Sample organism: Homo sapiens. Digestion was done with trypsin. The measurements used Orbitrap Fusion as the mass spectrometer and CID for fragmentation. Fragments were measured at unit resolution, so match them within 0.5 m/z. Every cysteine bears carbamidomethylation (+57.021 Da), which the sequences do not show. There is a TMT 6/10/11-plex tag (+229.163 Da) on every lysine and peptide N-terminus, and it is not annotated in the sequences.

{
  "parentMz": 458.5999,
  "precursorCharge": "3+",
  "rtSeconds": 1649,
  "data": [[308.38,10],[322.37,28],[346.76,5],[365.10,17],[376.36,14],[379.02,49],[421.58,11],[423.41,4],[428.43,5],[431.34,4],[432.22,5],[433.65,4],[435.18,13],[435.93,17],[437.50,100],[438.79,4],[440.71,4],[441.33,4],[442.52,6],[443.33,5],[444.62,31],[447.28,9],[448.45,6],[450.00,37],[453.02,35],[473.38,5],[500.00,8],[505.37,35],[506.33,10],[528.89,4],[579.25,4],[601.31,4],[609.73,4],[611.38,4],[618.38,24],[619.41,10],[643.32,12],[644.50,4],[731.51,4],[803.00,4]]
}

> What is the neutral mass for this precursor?
Using (m/z − 1.00728) × 3, the mass is 1372.778 Da.

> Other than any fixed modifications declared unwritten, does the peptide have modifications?
Reportable modification: yes; oxidation on M1.

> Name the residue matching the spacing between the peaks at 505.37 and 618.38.
The peaks are 113.01 apart, matching leucine or isoleucine (L/I) with residue mass 113.08.

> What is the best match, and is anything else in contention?
1. M[Oxidation]EHLIEK, firm

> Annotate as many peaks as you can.
379.02 (b4²⁺), 453.02 (precursor-H2O³⁺), 505.37 (y2), 322.37 (b3²⁺), 618.38 (y3), 376.36 (y1), 435.18 (b5²⁺ or y5²⁺), 643.32 (b3), 619.41 (y3 isotope), 500.00 (b6²⁺), 644.50 (b3 isotope), 731.51 (y4)

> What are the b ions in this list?
b3, b4 and b6.

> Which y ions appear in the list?
y1, y2, y3 and y4.